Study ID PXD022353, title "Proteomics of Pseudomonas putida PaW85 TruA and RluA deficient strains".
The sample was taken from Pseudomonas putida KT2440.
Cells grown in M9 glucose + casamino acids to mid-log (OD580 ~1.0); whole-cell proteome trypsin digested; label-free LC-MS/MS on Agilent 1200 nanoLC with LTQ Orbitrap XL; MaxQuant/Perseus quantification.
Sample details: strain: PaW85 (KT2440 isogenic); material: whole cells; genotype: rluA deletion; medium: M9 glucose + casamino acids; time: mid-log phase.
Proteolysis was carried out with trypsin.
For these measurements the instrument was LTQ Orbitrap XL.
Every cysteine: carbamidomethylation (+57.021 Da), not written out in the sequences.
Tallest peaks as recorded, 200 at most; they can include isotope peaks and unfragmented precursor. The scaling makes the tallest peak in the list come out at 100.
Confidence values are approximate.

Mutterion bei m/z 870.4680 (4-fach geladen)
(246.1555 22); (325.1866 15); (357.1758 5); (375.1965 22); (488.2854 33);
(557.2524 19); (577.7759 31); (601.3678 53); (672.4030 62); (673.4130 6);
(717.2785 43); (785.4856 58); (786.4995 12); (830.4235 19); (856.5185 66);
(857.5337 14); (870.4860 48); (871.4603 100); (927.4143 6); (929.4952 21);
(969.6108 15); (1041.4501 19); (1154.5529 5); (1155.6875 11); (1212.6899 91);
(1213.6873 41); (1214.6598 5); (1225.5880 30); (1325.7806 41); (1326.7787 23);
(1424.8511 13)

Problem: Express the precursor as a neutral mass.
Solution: It comes to 3477.843 Da, via (m/z − 1.00728) × 4.

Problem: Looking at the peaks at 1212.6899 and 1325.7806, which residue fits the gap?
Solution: Between the peaks lies a gap of 113.0907, matching leucine or isoleucine (L/I), for which the residue mass is 113.0841.

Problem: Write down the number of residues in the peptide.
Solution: 34 amino acid residues.

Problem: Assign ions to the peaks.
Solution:
- y2 +AR, 246.1555
- y3 +E, 375.1965
- y4 +L, 488.2854
- y5 +L, 601.3678
- y6 +A, 672.4030
- y7 +I, 785.4856
- y8 +A, 856.5185
- y9 +L, 969.6108
- y11 +DA, 1155.6875
- y12 +G, 1212.6899
- y13 +L, 1325.7806
- y14 +V, 1424.8511
- b3 +VEQ, 357.1758
- b5 +EA, 557.2524
- b6 +C, 717.2785
- b8 +PL, 927.4143
- b9 +N, 1041.4501
- b10 +L, 1154.5529
- b11 +A, 1225.5880
- int. PLN, 325.1866
- y12 isotope, 1213.6873
- y13 isotope, 1326.7787

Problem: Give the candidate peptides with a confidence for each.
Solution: VEQEACPLNLAPTSSTTAALVLGDALAIALLEAR
Assignment confidence: near certain

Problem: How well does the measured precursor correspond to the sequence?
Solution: Using the theoretical m/z of 870.4670, one obtains an error of +1.2 ppm.

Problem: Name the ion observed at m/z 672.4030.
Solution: m/z: 672.4030 | Ion: y6 | Description: the last 6 residues (ALLEAR), charge 1+